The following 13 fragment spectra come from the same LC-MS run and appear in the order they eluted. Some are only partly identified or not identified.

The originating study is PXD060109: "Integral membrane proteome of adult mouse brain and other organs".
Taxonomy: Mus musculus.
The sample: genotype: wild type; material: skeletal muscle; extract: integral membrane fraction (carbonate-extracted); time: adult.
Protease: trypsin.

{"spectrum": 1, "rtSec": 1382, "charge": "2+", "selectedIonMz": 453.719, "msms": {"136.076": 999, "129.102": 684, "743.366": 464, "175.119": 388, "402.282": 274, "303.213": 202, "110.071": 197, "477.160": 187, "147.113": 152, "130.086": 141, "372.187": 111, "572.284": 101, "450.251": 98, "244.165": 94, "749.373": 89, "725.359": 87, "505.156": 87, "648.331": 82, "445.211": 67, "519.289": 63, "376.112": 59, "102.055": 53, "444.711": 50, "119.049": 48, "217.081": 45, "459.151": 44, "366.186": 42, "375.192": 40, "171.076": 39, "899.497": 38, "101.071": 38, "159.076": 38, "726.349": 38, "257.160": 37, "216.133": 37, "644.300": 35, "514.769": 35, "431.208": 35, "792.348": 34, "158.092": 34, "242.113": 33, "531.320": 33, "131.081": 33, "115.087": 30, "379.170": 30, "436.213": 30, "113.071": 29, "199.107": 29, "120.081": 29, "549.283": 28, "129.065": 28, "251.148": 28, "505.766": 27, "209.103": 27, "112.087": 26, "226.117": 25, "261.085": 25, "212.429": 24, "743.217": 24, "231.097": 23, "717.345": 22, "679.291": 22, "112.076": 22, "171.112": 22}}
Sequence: YD[-18.0106]DEVKR
Posterior probability: 75%
Could also be: YDD[-18.0106]EVKR [15%]
Localization is not certain.
Peak labels (first sequence):
102.055 immonium E
112.087 immonium R-NH3
136.076 immonium Y
158.092 y1-NH3
175.119 y1
257.160 y4-H2O++
261.085 b2
303.213 y2
372.187 y6++
376.112 b3
402.282 y3
444.711 p-H2O++
477.160 a4
505.156 b4
531.320 y4
725.359 y6-H2O
743.366 y6

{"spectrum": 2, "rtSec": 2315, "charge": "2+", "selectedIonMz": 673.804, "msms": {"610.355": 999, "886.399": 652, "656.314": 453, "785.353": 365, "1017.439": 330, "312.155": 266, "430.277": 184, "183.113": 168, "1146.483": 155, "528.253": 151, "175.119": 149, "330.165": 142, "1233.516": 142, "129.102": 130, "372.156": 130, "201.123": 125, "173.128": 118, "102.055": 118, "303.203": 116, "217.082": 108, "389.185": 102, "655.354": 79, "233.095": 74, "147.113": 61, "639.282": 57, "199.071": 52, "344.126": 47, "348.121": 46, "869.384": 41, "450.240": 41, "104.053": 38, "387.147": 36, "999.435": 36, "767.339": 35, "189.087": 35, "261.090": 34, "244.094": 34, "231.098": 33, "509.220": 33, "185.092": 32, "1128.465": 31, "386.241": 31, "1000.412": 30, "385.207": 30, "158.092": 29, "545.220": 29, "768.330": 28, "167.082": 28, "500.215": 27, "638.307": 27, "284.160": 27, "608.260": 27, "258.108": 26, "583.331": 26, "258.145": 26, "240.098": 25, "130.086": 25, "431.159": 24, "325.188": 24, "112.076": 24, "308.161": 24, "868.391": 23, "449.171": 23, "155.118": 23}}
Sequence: LSEMTEQD[-18.0106]QQR
Posterior probability: 85%
Could also be: none
Share of listed intensity explained: 64%
Peak labels:
102.055 immonium E
104.053 immonium M
158.092 y1-NH3
173.128 a2
175.119 y1
183.113 b2-H2O
189.087 SE-CO internal
199.071 SE-H2O internal
201.123 b2
217.082 SE internal
231.098 TE internal
233.095 MT internal
240.098 EQ-H2O internal
258.108 EQ internal
261.090 EM internal
312.155 b3-H2O
330.165 b3
348.121 SEM internal
449.171 SEMT internal
500.215 y8-H2O++
509.220 y8++
528.253 y4
608.260 y10-H2O++
639.282 y5-NH3
656.314 y5
767.339 y6-H2O
768.330 y6-NH3
785.353 y6
868.391 y7-H2O
886.399 y7
999.435 y8-H2O
1000.412 y8-NH3
1017.439 y8
1128.465 y9-H2O
1146.483 y9
1233.516 y10

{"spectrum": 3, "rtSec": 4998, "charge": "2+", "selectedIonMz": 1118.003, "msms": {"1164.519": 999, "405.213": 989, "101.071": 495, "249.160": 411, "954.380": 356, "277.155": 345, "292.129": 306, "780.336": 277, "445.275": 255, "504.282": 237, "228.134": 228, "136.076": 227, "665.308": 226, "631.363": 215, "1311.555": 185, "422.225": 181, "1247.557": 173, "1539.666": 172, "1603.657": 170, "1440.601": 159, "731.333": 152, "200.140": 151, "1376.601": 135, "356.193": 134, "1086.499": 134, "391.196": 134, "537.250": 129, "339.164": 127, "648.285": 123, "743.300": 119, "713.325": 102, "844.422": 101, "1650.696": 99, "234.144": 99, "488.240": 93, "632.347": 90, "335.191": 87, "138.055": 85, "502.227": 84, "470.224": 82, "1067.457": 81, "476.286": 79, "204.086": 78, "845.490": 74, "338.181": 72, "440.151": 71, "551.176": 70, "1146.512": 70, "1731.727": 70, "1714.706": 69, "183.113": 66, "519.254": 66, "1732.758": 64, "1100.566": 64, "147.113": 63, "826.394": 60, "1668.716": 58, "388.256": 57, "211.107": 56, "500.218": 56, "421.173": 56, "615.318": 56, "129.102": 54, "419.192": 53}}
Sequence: LYQVQYEM[+15.9949]PLC[+71.0371]DQDSTSK
Posterior probability: 90%
Could also be: none
Share of listed intensity explained: 78%
Peak labels:
101.071 immonium Q
129.102 y1-H2O
136.076 immonium Y
147.113 y1
200.140 QV-CO internal
228.134 QV internal
234.144 y2
249.160 a2
277.155 b2
292.129 YQ internal
335.191 y3
356.193 QVQ internal
391.196 YQV internal
405.213 b3
421.173 QYE internal
422.225 y4
440.151 YEM[+15.9949] internal
476.286 a4
500.218 PLC[+71.0371]D internal
504.282 b4
519.254 YQVQ internal
537.250 y5
615.318 b5-NH3
632.347 b5
648.285 y6-NH3
665.308 y6
743.300 PLC[+71.0371]DQD internal
780.336 y7
954.380 y8
1067.457 y9
1146.512 y10-H2O
1164.519 y10
1247.557 y11-CH4SO
1311.555 y11
1376.601 y12-CH4SO
1440.601 y12
1539.666 y13-CH4SO
1603.657 y13
1714.706 y14-NH3
1731.727 y14

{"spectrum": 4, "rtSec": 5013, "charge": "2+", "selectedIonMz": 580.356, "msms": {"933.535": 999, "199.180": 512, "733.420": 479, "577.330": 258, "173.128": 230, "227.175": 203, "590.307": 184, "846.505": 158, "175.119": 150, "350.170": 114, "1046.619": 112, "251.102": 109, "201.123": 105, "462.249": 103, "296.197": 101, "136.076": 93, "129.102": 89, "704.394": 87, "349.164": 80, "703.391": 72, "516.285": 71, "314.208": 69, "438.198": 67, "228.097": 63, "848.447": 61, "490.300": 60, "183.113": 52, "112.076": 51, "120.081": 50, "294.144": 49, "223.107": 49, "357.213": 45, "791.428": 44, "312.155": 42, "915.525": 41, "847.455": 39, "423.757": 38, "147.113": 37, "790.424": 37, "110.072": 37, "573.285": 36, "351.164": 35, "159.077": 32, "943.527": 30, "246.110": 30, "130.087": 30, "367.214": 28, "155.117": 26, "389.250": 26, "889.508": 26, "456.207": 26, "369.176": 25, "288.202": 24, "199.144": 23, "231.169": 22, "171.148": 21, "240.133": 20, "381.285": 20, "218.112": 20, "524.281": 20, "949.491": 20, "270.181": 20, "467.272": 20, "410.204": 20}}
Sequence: ILSIK[+27.9949]STTLR
Posterior probability: 90%
Could also be: none
Share of listed intensity explained: 64%
Peak labels:
173.128 LS-CO internal
175.119 y1
183.113 LS-H2O internal
199.180 a2
201.123 LS internal
227.175 b2
270.181 IK[+27.9949] internal
288.202 y2
296.197 b3-H2O
314.208 b3
357.213 SIK[+27.9949] internal
367.214 y6++
389.250 y3
423.757 y7++
467.272 y8++
490.300 y4
577.330 y5
733.420 y6
846.505 y7
915.525 y8-H2O
933.535 y8
1046.619 y9

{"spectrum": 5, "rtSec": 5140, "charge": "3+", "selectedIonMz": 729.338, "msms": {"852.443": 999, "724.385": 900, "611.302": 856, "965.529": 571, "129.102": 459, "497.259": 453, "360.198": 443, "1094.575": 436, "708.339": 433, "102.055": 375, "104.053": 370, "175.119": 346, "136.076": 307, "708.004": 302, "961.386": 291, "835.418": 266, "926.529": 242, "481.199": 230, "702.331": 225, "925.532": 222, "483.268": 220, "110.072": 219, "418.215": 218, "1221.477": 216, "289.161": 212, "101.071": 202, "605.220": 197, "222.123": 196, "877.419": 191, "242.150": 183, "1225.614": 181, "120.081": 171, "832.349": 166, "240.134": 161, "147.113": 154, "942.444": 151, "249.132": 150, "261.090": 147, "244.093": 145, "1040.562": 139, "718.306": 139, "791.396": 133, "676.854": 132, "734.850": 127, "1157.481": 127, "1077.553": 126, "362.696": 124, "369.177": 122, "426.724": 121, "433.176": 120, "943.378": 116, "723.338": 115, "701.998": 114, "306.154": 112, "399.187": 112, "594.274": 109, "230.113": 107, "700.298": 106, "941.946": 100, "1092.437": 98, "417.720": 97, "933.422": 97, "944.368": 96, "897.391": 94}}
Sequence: [+27.9949]-KM[+15.9949]EGDLNEMEIQLNHANR
Posterior probability: 70%
Could also be: none
Peak labels:
101.071 immonium Q
102.055 immonium E
104.053 immonium M
110.072 immonium H
129.102 a1
175.119 y1
240.134 b2-CH4SO
242.150 IQ internal
244.093 NE internal
249.132 y4++
261.090 EM internal
289.161 y2
306.154 y5++
360.198 y3
362.696 y6++
369.177 b3-CH4SO
418.215 y7-NH3++
426.724 y7++
433.176 b3
481.199 b8++
483.268 y8++
497.259 y4
594.274 y5-NH3
605.220 b5
611.302 y5
700.298 b6-H2O
708.004 p-CH4SO+++
708.339 p-CH4SO+++ iso1
718.306 b6
723.338 p-H2O+++
724.385 y6
734.850 y12++
791.396 y13++
832.349 b7
835.418 y7-NH3
852.443 y7
877.419 y15++
897.391 b8-CH4SO
933.422 y16-NH3++
941.946 y16++
942.444 y16++ iso1
943.378 b8-H2O
944.368 b8-NH3
961.386 b8
965.529 y8
1077.553 y9-NH3
1092.437 b9
1094.575 y9
1157.481 b10-CH4SO
1221.477 b10
1225.614 y10

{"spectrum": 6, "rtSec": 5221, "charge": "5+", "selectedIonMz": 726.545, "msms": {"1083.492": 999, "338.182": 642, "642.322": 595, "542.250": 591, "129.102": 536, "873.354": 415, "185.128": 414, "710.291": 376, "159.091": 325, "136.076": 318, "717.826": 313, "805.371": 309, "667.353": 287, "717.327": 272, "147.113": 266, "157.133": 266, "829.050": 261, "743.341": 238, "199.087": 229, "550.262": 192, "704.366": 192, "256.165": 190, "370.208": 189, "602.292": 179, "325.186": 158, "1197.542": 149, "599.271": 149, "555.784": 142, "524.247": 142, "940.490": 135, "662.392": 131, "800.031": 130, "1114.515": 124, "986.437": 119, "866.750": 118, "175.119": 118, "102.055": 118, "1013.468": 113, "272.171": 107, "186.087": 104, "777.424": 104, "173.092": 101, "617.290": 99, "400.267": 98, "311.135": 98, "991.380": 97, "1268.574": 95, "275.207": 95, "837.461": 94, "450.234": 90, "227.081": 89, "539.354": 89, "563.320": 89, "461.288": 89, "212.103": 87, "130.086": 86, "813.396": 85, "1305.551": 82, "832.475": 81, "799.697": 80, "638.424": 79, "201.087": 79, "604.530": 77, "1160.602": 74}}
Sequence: EAQKYPNAELAWC[+71.0371]QEEHKNQGYYDYVKPR
Posterior probability: 35%
Could also be: none
Peak labels:
102.055 a1
136.076 immonium Y
159.091 immonium W
173.092 a2
175.119 y1
201.087 b2
272.171 y2
311.135 b3-H2O
400.267 y3
524.247 EEHK internal
602.292 b5-H2O
662.392 y5
743.341 y17+++
777.424 y6
805.371 y18+++
813.396 b7-H2O
829.050 y19+++
866.750 y20+++
940.490 y7
1013.468 b9-H2O
1114.515 y17++

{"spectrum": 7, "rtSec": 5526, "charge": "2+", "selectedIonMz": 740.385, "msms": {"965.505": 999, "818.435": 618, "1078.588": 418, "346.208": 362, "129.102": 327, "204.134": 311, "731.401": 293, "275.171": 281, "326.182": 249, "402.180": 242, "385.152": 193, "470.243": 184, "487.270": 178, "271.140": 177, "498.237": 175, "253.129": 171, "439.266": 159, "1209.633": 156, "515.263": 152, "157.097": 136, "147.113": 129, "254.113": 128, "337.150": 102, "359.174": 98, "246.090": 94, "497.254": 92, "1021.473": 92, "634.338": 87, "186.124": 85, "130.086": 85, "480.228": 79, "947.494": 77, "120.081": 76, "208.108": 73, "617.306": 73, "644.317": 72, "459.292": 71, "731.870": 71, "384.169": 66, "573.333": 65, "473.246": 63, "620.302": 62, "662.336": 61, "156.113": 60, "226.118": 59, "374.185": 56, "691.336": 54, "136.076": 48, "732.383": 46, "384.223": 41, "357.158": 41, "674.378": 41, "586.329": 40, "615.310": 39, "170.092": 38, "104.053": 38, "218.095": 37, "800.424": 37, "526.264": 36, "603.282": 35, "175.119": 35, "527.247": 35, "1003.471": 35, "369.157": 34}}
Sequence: [+27.9949]-KNMLFSGTNIAAGK
Posterior probability: 90%
Could also be: none
Share of listed intensity explained: 80%
Peak labels:
104.053 immonium M
120.081 immonium F
129.102 a1
130.086 y1-NH3
147.113 y1
157.097 b1
186.124 y2-H2O
204.134 y2
218.095 NM-CO internal
246.090 NM internal
253.129 b2-H2O
254.113 b2-NH3
271.140 b2
275.171 y3
346.208 y4
359.174 NML internal
374.185 a3
384.169 b3-H2O
385.152 b3-NH3
402.180 b3
459.292 y5
487.270 a4
497.254 b4-H2O
498.237 b4-NH3
515.263 b4
573.333 y6
634.338 a5
644.317 b5-H2O
662.336 b5
674.378 y7
731.401 y8
731.870 p-NH3++
800.424 y9-H2O
818.435 y9
947.494 y10-H2O
965.505 y10
1003.471 b9-H2O
1021.473 b9
1078.588 y11
1209.633 y12

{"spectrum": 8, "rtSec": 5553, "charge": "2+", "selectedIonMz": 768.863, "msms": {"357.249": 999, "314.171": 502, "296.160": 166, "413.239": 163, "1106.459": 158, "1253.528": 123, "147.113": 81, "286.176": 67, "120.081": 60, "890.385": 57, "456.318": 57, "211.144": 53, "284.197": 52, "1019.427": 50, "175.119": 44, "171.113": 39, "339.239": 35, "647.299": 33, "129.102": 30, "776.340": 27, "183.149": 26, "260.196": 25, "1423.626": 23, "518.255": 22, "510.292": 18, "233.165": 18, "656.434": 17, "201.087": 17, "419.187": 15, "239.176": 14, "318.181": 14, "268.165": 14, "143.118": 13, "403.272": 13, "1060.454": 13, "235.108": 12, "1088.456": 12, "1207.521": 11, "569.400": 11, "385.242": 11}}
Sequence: IGIFSENEEVT[+27.9949]DR
Posterior probability: 90%
Could also be: none
Share of listed intensity explained: 24%
Peak labels:
120.081 immonium F
143.118 a2
171.113 b2
175.119 y1
284.197 b3
318.181 GIF internal
419.187 y3
518.255 y4
647.299 y5
776.340 y6
890.385 y7
1019.427 y8
1088.456 y9-H2O
1106.459 y9
1253.528 y10
1423.626 y12

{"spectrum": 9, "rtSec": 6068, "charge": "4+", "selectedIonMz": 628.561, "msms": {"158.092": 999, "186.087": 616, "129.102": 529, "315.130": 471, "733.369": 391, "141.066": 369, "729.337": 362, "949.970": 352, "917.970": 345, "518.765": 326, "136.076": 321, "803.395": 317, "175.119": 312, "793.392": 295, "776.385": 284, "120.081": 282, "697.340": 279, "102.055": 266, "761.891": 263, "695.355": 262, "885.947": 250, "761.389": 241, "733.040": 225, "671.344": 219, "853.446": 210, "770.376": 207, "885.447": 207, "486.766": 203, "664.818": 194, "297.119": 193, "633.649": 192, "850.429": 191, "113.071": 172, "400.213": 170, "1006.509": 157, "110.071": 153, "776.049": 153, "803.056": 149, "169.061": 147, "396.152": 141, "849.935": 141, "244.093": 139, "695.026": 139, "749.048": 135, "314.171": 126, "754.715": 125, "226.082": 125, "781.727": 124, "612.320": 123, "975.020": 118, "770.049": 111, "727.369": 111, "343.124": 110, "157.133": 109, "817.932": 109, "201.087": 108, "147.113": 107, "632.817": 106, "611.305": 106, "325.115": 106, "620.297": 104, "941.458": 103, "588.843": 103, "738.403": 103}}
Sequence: NAENAIEALKEYEPEMGK[+57.0215]VYR
Posterior probability: 45%
Could also be: NAENAIEALKEYEPEM[+57.0215]GKVYR [20%]; NAENAIEALKEYEPE[+57.0215]MGKVYR [10%]
Localization is not certain.
Peak labels (first sequence):
102.055 immonium E
136.076 immonium Y
158.092 a2
169.061 b2-NH3
175.119 y1
186.087 b2
201.087 AE internal
226.082 EN-H2O internal
244.093 EN internal
297.119 b3-H2O
314.171 AIE internal
315.130 b3
518.765 y8++
633.649 y15+++
664.818 y10++
671.344 y16+++
695.026 y17+++
695.355 y17+++ iso1
729.337 y11++
733.040 y18+++
733.369 y18+++ iso1
776.049 y19+++
776.385 y19+++ iso1
793.392 y12++
849.935 y13++
850.429 y13++ iso1
885.447 y14++
885.947 y14++ iso1
941.458 y15-NH3++
949.970 y15++
1006.509 y16++

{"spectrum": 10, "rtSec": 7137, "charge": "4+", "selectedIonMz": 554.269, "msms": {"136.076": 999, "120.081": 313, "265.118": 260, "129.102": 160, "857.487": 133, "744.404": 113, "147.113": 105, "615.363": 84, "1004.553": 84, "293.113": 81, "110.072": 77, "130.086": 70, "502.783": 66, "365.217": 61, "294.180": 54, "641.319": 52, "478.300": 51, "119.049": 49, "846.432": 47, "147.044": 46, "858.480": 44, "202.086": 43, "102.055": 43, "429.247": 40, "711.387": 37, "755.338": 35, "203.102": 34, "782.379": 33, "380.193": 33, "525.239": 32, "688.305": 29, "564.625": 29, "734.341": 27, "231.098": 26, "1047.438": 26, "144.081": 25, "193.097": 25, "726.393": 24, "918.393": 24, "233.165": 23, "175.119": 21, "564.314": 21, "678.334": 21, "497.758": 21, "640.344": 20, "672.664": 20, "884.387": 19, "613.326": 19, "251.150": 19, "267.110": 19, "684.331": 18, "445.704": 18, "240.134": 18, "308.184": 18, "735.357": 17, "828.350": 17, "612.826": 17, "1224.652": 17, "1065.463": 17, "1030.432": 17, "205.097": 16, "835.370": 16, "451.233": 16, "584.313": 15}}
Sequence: YETEKNN[-17.0265]GAGYFLEHLAFK
Posterior probability: 35%
Could also be: YETEKN[-17.0265]NGAGYFLEHLAFK [35%]
Localization is not certain.
Peak labels (first sequence):
102.055 immonium E
110.072 immonium H
120.081 immonium F
129.102 y1-H2O
130.086 y1-NH3
136.076 immonium Y
147.113 y1
203.102 ET-CO internal
231.098 ET internal
251.150 HL internal
265.118 a2
267.110 EH internal
293.113 b2
294.180 y2
308.184 y5++
365.217 y3
380.193 LEH internal
429.247 y7++
451.233 EHLA internal
478.300 y4
502.783 y8++
564.625 y15+++
584.313 y9++
612.826 y10++
613.326 y10++ iso1
615.363 y5
641.319 y17+++
684.331 y18+++
726.393 y6-H2O
744.404 y6
782.379 y14++
846.432 y15++
857.487 y7
1004.553 y8
1047.438 b10
1224.652 y10

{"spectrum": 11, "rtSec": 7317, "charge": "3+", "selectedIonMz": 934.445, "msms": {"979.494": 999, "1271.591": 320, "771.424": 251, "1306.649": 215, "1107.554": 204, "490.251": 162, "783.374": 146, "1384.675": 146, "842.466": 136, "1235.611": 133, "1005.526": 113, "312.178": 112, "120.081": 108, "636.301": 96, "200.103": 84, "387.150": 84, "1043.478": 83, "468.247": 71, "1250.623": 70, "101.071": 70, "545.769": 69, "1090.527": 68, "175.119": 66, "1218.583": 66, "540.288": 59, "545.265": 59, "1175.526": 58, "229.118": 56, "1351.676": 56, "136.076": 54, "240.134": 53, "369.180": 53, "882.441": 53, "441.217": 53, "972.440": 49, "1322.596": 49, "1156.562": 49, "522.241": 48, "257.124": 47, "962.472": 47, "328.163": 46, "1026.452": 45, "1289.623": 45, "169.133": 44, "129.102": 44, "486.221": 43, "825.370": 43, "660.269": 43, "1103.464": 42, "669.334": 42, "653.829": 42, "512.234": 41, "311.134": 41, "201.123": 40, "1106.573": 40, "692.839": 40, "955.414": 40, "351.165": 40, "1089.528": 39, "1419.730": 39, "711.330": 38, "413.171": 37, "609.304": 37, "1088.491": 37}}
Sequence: VDGDVC[+71.0371]SLNEFSITGSTYAPEGEVLK
Posterior probability: 40%
Could also be: none
Peak labels:
120.081 immonium F
129.102 y1-H2O
136.076 immonium Y
387.150 b4
486.221 b5
660.269 b6
771.424 y7
842.466 y8
962.472 y18-H2O++
1005.526 y9
1089.528 y10-NH3
1103.464 b10
1106.573 y10
1250.623 y12
1351.676 y13

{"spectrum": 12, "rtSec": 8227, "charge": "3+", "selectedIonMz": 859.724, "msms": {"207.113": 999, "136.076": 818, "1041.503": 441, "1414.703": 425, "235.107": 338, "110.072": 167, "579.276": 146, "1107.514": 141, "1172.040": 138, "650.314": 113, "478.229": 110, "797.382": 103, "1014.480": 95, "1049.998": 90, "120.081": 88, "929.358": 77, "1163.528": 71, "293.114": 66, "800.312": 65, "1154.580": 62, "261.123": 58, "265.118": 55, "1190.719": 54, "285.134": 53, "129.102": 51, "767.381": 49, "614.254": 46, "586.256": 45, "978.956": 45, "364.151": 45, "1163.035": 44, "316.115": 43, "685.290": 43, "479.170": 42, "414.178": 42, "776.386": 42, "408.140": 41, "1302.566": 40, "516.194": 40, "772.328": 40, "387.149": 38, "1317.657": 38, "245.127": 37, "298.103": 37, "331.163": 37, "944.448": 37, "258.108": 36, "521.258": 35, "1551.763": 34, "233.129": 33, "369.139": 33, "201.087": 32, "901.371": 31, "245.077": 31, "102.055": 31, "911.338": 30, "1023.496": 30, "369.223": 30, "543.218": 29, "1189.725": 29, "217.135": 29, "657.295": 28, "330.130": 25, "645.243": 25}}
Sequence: AYEDAAEEFHPYIPFFATFD[-18.0106]SK
Posterior probability: 65%
Could also be: AYEDAAEEFHPYIPFFATFDS[-18.0106]K [20%]
Localization is not certain.
Peak labels (first sequence):
102.055 immonium E
110.072 immonium H
120.081 immonium F
129.102 y1-H2O
136.076 immonium Y
201.087 AE internal
207.113 a2
217.135 PF-CO internal
233.129 PY-CO internal
235.107 b2
245.077 ED internal
245.127 PF internal
258.108 DAA internal
261.123 PY internal
265.118 YE-CO internal
285.134 FH internal
293.114 YE internal
298.103 EDA-H2O internal
316.115 EDA internal
330.130 AEE internal
331.163 y3
364.151 b3
387.149 EDAA internal
408.140 YED internal
414.178 EFH internal
478.229 y4
479.170 b4
521.258 y9++
543.218 EEFH internal
579.276 y5
650.314 y6
767.381 y13-H2O++
776.386 y13++
797.382 y7
944.448 y8
978.956 y16++
1014.480 y17++
1023.496 y9-H2O
1041.503 y9
1049.998 y18++
1107.514 y19++
1154.580 y10
1163.035 y20-H2O++
1163.528 y20-H2O++ iso1
1172.040 y20++
1317.657 y11
1414.703 y12
1551.763 y13

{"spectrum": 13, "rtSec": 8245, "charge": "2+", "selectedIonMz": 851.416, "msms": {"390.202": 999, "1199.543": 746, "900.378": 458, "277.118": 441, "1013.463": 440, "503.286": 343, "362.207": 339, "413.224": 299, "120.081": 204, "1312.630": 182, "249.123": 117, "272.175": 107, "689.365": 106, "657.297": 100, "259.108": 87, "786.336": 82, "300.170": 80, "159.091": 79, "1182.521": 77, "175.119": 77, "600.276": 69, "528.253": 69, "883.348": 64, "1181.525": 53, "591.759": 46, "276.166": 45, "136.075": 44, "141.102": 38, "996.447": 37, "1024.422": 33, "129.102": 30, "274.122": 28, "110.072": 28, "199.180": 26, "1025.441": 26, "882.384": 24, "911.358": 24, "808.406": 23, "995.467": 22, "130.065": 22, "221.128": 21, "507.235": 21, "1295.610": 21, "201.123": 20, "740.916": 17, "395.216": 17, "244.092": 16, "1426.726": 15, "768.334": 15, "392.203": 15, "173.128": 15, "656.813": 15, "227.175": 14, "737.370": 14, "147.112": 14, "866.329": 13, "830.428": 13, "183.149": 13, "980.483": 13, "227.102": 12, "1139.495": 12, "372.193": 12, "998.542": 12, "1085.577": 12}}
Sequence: [+27.9949]-TFLIWINEEDHTR
Posterior probability: 90%
Could also be: none
Share of listed intensity explained: 91%
Peak labels:
110.072 immonium H
120.081 immonium F
159.091 immonium W
175.119 y1
199.180 LI-CO internal
227.175 LI internal
244.092 NE internal
249.123 a2
259.108 b2-H2O
272.175 IW-CO internal
276.166 y2
277.118 b2
300.170 IW internal
362.207 a3
372.193 b3-H2O
390.202 b3
395.216 y3-H2O
413.224 y3
503.286 b4
507.235 y8++
528.253 y4
591.759 y9-NH3++
600.276 y9++
656.813 y10++
657.297 y5
689.365 b5
768.334 y6-H2O
786.336 y6
883.348 y7-NH3
900.378 y7
1013.463 y8
1181.525 y9-H2O
1182.521 y9-NH3
1199.543 y9
1295.610 y10-NH3
1312.630 y10